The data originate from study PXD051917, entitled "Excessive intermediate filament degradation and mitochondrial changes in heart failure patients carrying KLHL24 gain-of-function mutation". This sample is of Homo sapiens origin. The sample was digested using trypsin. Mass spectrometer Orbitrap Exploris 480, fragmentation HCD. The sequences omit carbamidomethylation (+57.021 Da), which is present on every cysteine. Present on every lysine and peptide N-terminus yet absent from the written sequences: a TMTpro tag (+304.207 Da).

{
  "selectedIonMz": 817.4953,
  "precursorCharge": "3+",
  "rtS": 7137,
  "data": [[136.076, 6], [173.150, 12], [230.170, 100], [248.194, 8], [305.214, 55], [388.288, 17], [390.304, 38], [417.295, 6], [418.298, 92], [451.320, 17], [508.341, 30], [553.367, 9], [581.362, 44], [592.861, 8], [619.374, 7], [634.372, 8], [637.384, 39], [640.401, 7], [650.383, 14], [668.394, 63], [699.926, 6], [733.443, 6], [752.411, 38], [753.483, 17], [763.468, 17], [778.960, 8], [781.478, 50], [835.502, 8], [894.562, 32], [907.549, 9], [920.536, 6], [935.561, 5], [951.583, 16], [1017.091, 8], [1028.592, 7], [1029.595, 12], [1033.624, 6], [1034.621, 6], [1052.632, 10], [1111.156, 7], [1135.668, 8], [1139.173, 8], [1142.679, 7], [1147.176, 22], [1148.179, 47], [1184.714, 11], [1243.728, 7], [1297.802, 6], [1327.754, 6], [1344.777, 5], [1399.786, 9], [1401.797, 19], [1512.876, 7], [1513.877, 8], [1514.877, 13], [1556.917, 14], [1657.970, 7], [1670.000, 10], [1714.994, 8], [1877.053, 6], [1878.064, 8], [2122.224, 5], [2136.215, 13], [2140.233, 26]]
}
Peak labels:
- Y immonium, 136.076
- intact tag, 305.214
- a1, 390.304
- b1, 418.298
- y1, 451.320
- y2, 508.341
- a2, 553.367
- b2, 581.362
- y5++, 592.861
- y3-H2O, 619.374
- y3, 637.384
- a3, 640.401
- b3-H2O, 650.383
- b3, 668.394
- y7++, 699.926
- y4, 752.411
- a4, 753.483
- b4-H2O, 763.468
- y9++, 778.960
- b4, 781.478
- y10++, 835.502
- b5, 894.562
- b11++, 907.549
- y12++, 935.561
- b6, 951.583
- y13++, 1017.091
- b7-H2O, 1034.621
- b7, 1052.632
- b8-H2O, 1135.668
- y5, 1184.714
- y6, 1297.802
- y9, 1556.917
- y10, 1670.000
Rank 1: LYSILGTTLKDEGK
Posterior probability: 0.99
Chemical formula: C93[13C]21H191N19[15N]6O32
Calculated monoisotopic mass: 2449.4614 Da
Precursor error: +1.1 ppm
Bonds covered: 13 of 13
Source protein: WD repeat-containing protein 1 (WDR1, O75083)
Protein positions: 471-484
Organism: Homo sapiens
Order taken from the database: none